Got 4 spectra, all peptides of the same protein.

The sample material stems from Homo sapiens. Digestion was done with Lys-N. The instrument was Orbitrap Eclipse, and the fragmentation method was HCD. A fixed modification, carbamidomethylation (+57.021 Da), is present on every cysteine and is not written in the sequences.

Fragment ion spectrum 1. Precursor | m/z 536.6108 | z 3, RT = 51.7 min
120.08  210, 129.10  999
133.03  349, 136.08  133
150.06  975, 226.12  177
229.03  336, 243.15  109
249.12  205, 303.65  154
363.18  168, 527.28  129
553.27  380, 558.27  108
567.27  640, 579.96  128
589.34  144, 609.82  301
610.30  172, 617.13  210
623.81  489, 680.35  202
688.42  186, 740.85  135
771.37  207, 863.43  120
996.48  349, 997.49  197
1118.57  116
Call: KNPNTSEPQHLLVM
How sure: 0.99
Not ruled out: none in contention
Fragment assignments: y1 at 150.06; b10^2+ at 567.27; b11^2+ at 623.81; b9 at 996.48; b7 at 771.37; y2 at 249.12; b12^2+ at 680.35; int. PQHLLV at 688.42; b2-NH3 at 226.12; int. PQH at 363.18; y9^2+ at 527.28; b2 at 243.15; b10-H2O^2+ at 558.27

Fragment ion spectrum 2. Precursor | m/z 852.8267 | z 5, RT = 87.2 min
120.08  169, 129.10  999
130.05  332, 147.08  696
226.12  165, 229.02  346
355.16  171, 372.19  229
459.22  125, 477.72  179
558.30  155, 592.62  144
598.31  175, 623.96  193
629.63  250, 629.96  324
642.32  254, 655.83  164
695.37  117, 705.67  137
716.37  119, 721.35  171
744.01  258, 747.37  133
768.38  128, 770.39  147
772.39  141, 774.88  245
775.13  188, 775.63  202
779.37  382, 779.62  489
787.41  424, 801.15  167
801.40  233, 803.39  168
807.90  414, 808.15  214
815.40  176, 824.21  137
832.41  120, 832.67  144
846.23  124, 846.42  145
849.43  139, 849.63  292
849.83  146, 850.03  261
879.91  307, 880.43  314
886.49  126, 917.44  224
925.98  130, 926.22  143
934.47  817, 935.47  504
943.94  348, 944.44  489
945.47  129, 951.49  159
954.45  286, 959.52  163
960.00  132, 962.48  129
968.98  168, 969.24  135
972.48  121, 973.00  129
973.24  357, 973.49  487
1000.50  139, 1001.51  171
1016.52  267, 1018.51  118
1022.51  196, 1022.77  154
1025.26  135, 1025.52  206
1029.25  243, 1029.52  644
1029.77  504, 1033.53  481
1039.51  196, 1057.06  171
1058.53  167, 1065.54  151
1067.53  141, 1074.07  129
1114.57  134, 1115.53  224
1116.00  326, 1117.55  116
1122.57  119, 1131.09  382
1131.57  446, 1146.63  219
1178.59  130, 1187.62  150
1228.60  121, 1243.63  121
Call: KACVVHGSDLKDMTSEQLDDILKYHTEIVFARTSPQQ
How sure: 0.99
Not ruled out: none in contention
Fragment assignments: y8 at 934.47; y1 at 147.08; b17^2+ M+1 at 944.44; y9 at 1033.53; y7 at 787.41; y19^2+ at 1131.09; b17^2+ at 943.94; y1-NH3 at 130.05; b16^2+ at 879.91; parent-NH3^5+ M+1 at 849.63; b9 at 954.45; y9-NH3 at 1016.52; parent-NH3^5+ M+3 at 850.03; b20^3+ at 744.01; b17^3+ at 629.63; y3 at 372.19; y8-NH3 at 917.44; b20^2+ at 1115.53; y10 at 1146.63; y26^3+ at 1022.51; b9^2+ at 477.72; b15^2+ at 815.40; b11^2+ at 598.31; b13^2+ at 721.35; y3-NH3 at 355.16; immonium F at 120.08; b12^2+ at 655.83; y16^2+ at 959.52; b5 at 558.30; y20^2+ at 1187.62; y7-NH3 at 770.39; parent-NH3^5+ M+2 at 849.83; b10 at 1067.53; parent-NH3^5+ at 849.43; b19^3+ at 705.67; b11-NH3 at 1178.59; y4 at 459.22; b22^2+ at 1228.60; y6 at 716.37; y19-NH3^2+ at 1122.57; b6 at 695.37

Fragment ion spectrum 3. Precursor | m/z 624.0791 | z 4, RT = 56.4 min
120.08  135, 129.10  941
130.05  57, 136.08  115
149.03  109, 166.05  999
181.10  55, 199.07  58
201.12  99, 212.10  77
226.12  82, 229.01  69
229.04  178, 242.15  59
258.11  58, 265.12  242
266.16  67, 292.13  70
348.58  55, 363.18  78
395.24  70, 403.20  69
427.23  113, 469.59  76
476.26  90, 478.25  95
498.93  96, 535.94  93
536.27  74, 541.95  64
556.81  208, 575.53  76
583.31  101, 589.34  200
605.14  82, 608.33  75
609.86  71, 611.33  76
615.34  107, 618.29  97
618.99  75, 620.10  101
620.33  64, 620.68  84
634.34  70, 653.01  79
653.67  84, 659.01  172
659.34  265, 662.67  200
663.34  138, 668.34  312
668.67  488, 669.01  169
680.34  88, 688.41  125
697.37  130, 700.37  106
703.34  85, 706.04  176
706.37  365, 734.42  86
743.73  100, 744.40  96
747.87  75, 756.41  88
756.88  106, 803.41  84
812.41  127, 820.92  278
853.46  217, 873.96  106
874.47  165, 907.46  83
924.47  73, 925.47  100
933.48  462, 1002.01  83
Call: KYQLSIHKNPNTSEPQHLLVM[Oxidation]
How sure: 0.99
Not ruled out: none in contention
Fragment assignments: y1 at 166.05; b17^3+ M+1 at 668.67; b16^2+ at 933.48; b18^3+ M+1 at 706.37; b17^3+ at 668.34; b14^2+ at 820.92; y2 at 265.12; y7 at 853.46; b9^2+ at 556.81; int. PQHLL at 589.34; b18^3+ at 706.04; y14^2+ at 812.41; immonium Y at 136.08; y7^2+ at 427.23; b19^3+ at 743.73; y2-CH4SO at 201.12; int. PQHL at 476.26; y6 at 756.41; y14-H2O^2+ at 803.41; b17^2+ at 1002.01; int. PQH at 363.18; b16-H2O^2+ at 924.47; y7-CH4SO^2+ at 395.24; y14^3+ at 541.95

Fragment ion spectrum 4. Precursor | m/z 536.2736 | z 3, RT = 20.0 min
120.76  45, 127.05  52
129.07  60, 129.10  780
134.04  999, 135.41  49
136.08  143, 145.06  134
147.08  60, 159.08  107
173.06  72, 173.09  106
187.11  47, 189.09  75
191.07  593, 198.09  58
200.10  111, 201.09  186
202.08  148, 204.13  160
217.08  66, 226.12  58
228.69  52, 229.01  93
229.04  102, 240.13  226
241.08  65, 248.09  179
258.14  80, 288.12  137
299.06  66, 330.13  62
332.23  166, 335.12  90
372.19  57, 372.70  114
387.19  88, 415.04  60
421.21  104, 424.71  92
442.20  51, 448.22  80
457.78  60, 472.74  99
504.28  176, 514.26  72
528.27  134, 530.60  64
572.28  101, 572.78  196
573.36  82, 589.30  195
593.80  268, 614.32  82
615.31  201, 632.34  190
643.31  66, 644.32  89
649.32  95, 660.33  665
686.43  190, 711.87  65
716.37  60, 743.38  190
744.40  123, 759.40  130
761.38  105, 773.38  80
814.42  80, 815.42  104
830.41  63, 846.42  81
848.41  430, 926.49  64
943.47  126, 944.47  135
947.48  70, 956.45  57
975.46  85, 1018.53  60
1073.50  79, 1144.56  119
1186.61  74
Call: KYEPAAVSEQGDKKG
How sure: 0.98
Not ruled out: none in contention
Fragment assignments: b6 at 660.33; y8 at 848.41; y12^2+ at 593.80; int. PAA at 240.13; y6-NH3 at 615.31; b5 at 589.30; y6 at 632.34; y5 at 504.28; y3 at 332.23; y2 at 204.13; immonium Y at 136.08; b7 at 759.40; y7 at 761.38; b3 at 421.21; b5-NH3 at 572.28; y13-H2O^2+ at 649.32; y8^2+ at 424.71; int. AVSE at 387.19; b9 at 975.46; y6-H2O at 614.32; b8 at 846.42; y12 at 1186.61; y9 at 947.48; b6-NH3 at 643.31; parent-NH3^3+ at 530.60; y8-H2O at 830.41; y10 at 1018.53; y7-H2O^2+ at 372.19; y2-NH3 at 187.11
Apparently also in the isolation window: KEKEEVAEEAQSGGD (3+, m/z 535.91): y1 at 134.04; y2 at 191.07; y3 at 248.09; b2 at 258.14; y4 at 335.12; b7 at 814.42; b8 at 943.47

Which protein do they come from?
Sodium/potassium-transporting ATPase subunit alpha-1 (ATP1A1, P05023).

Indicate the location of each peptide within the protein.
KYEPAAVSEQGDKKG (9-23), KYQLSIHKNPNTSEPQHLLVM (487-507), KNPNTSEPQHLLVM (494-507), KACVVHGSDLKDMTSEQLDDILKYHTEIVFARTSPQQ (661-697).

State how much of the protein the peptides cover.
73 of 1023 residues, which is 7%.